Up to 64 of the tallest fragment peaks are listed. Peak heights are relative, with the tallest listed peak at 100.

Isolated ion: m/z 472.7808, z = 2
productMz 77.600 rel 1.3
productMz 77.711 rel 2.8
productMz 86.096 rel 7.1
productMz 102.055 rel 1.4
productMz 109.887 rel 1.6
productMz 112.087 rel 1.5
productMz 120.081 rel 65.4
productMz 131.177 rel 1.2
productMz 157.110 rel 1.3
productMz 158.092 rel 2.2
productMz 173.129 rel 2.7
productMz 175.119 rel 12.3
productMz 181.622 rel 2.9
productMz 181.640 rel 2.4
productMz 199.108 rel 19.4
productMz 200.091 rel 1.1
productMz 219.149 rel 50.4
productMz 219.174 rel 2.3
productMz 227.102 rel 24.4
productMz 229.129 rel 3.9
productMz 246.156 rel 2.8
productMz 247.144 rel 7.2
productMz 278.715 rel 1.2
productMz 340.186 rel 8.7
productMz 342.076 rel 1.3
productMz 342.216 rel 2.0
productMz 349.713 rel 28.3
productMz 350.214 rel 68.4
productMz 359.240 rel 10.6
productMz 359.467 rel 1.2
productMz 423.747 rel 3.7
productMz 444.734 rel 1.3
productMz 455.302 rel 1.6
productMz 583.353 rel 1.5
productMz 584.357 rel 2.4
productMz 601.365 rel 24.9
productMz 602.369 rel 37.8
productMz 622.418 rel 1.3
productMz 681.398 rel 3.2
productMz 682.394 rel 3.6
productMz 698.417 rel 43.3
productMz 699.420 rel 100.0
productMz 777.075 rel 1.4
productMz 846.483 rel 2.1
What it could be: {"VFPELLAR": "very strong, 98%"}
Formula: C45H73N11O11 | Precursor error: -2.2 ppm | Share of listed intensity explained: 57% | Precursor neutral mass: 943.547 Da | Specificity: one end was not made by the enzyme | Residues whose order the peaks leave open: V1-F2, E4-L5
Peak labels: 86.096 immonium L/I, 102.055 immonium E, 112.087 immonium R-NH3, 120.081 immonium F, 157.110 y1-H2O, 158.092 y1-NH3, 175.119 y1, 199.108 internal-PE-CO, 219.149 a2, 227.102 internal-PE, 229.129 y2-NH3, 246.156 y2, 247.144 b2, 340.186 internal-PEL, 342.216 y3-NH3, 349.713 y6++, 359.240 y3, 455.302 y4-NH3, 583.353 y5-H2O, 601.365 y5, 681.398 b6-H2O, 698.417 y6

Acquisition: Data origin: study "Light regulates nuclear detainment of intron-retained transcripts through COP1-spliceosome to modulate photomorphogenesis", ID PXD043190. Sample origin: Arabidopsis thaliana. Sample conditions: genotype: DCS2 overexpression (YFP tag); treatment: immunoprecipitation bait DCS2 (YFP tag). Proteins were cut into peptides with trypsin. Instrument = Orbitrap Fusion; fragmentation = HCD.